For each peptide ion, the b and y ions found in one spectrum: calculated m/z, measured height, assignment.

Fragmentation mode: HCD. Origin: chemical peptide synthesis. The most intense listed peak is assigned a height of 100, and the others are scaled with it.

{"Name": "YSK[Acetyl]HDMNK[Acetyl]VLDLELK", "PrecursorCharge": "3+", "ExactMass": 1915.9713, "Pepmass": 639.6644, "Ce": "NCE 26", "peak_mz": [730.4345, 544.7451, 829.5029, 617.3505, 918.3774, 594.2793, 1088.4829, 502.3235, 877.4613, 260.1969, 708.3348, 999.6085, 804.3345, 500.3079, 833.9453, 365.7209, 673.2940, 1187.5514, 147.1128, 389.2395, 459.6924, 557.3293, 748.8925, 1113.6514, 251.1026, 415.2551, 558.2671, 650.8214], "i": [100, 76, 43, 29, 17, 16, 14, 12, 12, 11, 9, 8, 7, 6, 6, 5, 5, 5, 4, 3, 3, 3, 3, 3, 2, 2, 2, 2], "ann": ["y6", "b8^2", "y7", "y5", "b7", "b9^2", "b8", "y4", "y14^2", "y2", "b11^2", "y8", "b6", "y8^2", "y13^2", "y6^2", "b5", "b9", "y1", "y3", "b7^2", "y9^2", "y12^2", "y9", "b2", "y7^2", "b4", "b10^2"]}

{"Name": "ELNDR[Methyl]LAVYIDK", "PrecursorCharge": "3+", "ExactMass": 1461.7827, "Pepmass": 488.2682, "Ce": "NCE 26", "peak_mz": [610.8353, 538.2871, 637.3555, 262.1397, 708.3926, 553.8138, 375.2238, 496.3004, 667.3774, 147.1128, 269.6472, 319.1814, 243.1339, 821.4767, 826.4418], "i": [100, 75, 60, 30, 29, 28, 26, 12, 11, 10, 10, 8, 4, 3, 3], "ann": ["y10^2", "y4", "y5", "y2", "y6", "y9^2", "y3", "y8^2", "y11^2", "y1", "y4^2", "y5^2", "b2", "y7", "b7"]}

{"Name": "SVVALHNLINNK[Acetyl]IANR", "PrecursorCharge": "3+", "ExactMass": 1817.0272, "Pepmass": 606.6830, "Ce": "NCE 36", "peak_mz": [473.2831, 871.4744, 360.1990, 187.1077, 834.4832, 721.3992, 757.4315, 1211.6855, 175.1190, 643.3886, 984.5585, 1097.6426, 607.3562, 286.1761, 674.8759, 816.4706, 1175.6531, 289.1619, 947.5673, 357.2133, 470.2973, 474.2873, 361.2032, 606.3464, 1061.6102, 1348.7444, 304.1818], "i": [100, 87, 70, 55, 46, 40, 35, 32, 28, 28, 25, 19, 17, 15, 15, 13, 12, 11, 11, 10, 9, 9, 4, 4, 4, 4, 3], "ann": ["y4", "y7", "y3", "b2", "b8", "b7", "y6", "y10", "y1", "y5", "y8", "y9", "b6", "b3", "y11^2", "y14^2", "b11", "y2", "b9", "b4", "b5", "b9^2", "b7^2", "y10^2", "b10", "y11", "b6^2"]}

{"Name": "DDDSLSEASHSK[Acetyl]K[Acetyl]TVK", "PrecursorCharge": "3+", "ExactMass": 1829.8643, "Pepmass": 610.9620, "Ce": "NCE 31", "peak_mz": [643.3409, 800.9125, 699.8830, 743.3990, 231.0612, 535.3036, 346.0881, 774.4720, 599.8250, 433.1201, 998.5629, 147.1128, 499.7851, 911.5309, 456.2691, 1069.6000, 347.2289, 246.1812, 517.3344, 687.4399, 858.4260, 1198.6426, 1285.6747], "i": [100, 43, 39, 36, 32, 17, 16, 15, 14, 11, 11, 10, 10, 10, 9, 8, 4, 3, 3, 3, 3, 3, 2], "ann": ["y11^2", "y14^2", "y12^2", "y13^2", "b2", "y9^2", "b3", "y6", "y10^2", "b4", "y8", "y1", "y8^2", "y7", "y7^2", "y9", "y3", "y2", "y4", "y5", "y15^2", "y10", "y11"]}

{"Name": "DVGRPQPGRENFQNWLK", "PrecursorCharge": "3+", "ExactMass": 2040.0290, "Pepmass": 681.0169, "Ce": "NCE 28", "peak_mz": [798.3873, 891.4269, 147.1128, 947.9690, 260.1969, 741.3658, 807.4108], "i": [100, 62, 50, 50, 25, 25, 12], "ann": ["b14^2", "b15^2", "y1", "b16^2", "y2", "b13^2", "b8"]}

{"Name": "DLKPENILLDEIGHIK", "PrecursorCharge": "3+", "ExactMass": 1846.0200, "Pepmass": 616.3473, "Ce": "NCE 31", "peak_mz": [811.4308, 924.5149, 810.4356, 697.3515, 696.4039, 1037.5990, 454.2773, 923.5197, 567.3613, 745.9143, 462.7611, 229.1183, 397.2558, 794.4225, 147.1128, 260.1969, 406.2191, 583.3086, 349.1794, 405.7214, 809.9618, 357.2133, 462.2635, 1151.6306, 1280.6732], "i": [100, 85, 75, 57, 25, 24, 21, 19, 17, 11, 9, 8, 8, 8, 6, 6, 6, 6, 5, 5, 4, 2, 2, 2, 2], "ann": ["y7", "y8", "b7", "b6", "y6", "y9", "y4", "b8", "y5", "y13^2", "y8^2", "b2", "y3", "b14^2", "y1", "y2", "y7^2", "b5", "b6^2", "b7^2", "y14^2", "b3", "b8^2", "b10", "b11"]}

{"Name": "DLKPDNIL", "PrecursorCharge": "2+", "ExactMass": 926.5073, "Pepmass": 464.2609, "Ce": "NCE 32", "peak_mz": [683.3359, 132.1019, 796.4199, 569.2930, 229.1183, 699.4036, 245.1860, 357.2133], "i": [100, 92, 29, 23, 12, 11, 10, 8], "ann": ["b6", "y1", "b7", "b5", "b2", "y6", "y2", "b3"]}

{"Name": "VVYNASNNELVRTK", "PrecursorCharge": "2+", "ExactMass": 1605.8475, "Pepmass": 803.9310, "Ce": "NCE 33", "peak_mz": [1060.5746, 704.8626, 199.1441, 1131.6117, 1408.7179, 1245.6545, 404.2616, 973.5425, 623.3309, 616.4141, 859.4996, 503.3300, 754.3968, 566.3094, 745.4567, 362.2074, 547.2875, 248.1605, 476.2504, 147.1128, 530.7909, 1507.7864, 487.2749, 991.4479, 1104.5320, 1359.7015, 634.3195, 862.4053], "i": [100, 87, 78, 67, 67, 64, 42, 36, 33, 24, 23, 22, 20, 19, 15, 13, 13, 8, 8, 5, 5, 3, 2, 2, 2, 2, 1, 1], "ann": ["y9", "y12^2", "b2", "y10", "y12", "y11", "y3", "y8", "y11^2", "y5", "y7", "y4", "y13^2", "y10^2", "y6", "b3", "b5", "y2", "b4", "y1", "y9^2", "y13", "y8^2", "b9", "b10", "b12", "b6", "b8"]}

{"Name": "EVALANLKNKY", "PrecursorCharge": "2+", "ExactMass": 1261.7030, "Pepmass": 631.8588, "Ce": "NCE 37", "peak_mz": [229.1183, 300.1554, 552.3140, 850.4781, 1034.5994, 424.2191, 310.1761, 779.4410, 182.0812, 665.3981, 963.5622, 413.2395, 482.2847, 425.7427], "i": [100, 60, 43, 39, 28, 25, 24, 23, 18, 16, 14, 12, 6, 5], "ann": ["b2", "b3", "y4", "y7", "y9", "y3", "y2", "y6", "y1", "y5", "y8", "b4", "y8^2", "y7^2"]}